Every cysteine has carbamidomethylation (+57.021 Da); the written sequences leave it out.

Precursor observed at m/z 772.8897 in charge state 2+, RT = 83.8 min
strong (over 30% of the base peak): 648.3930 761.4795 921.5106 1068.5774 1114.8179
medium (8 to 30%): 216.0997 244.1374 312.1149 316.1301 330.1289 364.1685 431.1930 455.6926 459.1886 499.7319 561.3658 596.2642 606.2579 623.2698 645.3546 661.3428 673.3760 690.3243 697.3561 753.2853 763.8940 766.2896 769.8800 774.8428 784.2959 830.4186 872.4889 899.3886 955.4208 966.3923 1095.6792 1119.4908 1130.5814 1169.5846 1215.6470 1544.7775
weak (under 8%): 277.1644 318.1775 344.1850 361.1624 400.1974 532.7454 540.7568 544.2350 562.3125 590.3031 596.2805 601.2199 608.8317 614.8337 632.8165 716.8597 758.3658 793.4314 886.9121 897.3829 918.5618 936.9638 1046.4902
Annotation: 561.37 [y5], 648.39 [y6], 761.48 [y7], 921.51 [y8], 1068.58 [y9], 1215.65 [y10], 330.13 [b3], 784.30 [b6], 897.38 [b7], 459.19 [b4-H2O], 606.26 [b5-H2O], 766.29 [b6-H2O], 1544.78 [parent]
Leading candidate: EAEFFCISSLITK, almost certain
Mods: only the fixed ones
Formula: C70H109N15O22S
Precursor error: +3.6 ppm
Bonds covered: 6 of 12
Observed mass: 1543.765 Da
Order not shown by the fragments: E1-E3, S9-K13

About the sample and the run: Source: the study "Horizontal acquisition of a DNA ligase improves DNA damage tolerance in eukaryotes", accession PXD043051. The sample is from Adineta vaga. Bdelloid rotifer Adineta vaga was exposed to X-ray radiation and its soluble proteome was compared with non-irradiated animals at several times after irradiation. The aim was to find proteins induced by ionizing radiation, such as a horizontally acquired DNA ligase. Conditions of this sample: material: whole animal soluble protein extract. Digest: trypsin. Instrument for these spectra: timsTOF Pro.